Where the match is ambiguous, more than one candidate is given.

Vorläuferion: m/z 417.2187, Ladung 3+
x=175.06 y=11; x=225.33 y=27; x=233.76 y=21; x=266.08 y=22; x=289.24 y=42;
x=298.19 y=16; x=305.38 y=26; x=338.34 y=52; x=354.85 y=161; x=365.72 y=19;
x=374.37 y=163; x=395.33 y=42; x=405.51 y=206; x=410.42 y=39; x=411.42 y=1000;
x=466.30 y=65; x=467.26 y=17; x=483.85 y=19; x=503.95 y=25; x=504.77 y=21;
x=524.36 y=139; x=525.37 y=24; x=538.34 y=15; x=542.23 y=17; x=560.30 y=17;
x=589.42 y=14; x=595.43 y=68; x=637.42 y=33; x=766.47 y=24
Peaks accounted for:
y2 338.34
y3 466.30
y3²⁺ 233.76
y4 595.43
y5²⁺ 354.85
b4 542.23
y4-H2O²⁺ 289.24
y6-H2O²⁺ 410.42
b2-H2O 266.08
b3-H2O 395.33
b4-H2O 524.36
b5-H2O 637.42
b6-H2O 766.47
parent-H2O³⁺ 411.42
y3+i 467.26
b4-H2O+i 525.37
Sequences that fit:
* [+26.0157]-EKEEIEKYR	85%
Monoisotopic mass: 1248.6350 Da
Precursor error: -0.6 ppm
Matched intensity: 75%
Backbone bonds with an ion: 4 of 8
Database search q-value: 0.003
Protein match: Pre-mRNA-processing factor 6 (PRPF6, O94906)
Location: 124-132
Taxon: Homo sapiens

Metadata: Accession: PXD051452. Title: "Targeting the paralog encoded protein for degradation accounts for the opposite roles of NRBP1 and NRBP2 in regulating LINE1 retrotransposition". Sample: Homo sapiens. Experimental condition: strain: MCF-7; material: cells; extract: immunoprecipitate, in-gel trypsin digest. The protein sample was treated with trypsin for digestion. Low-resolution MS/MS; allow 0.5 m/z on fragment masses.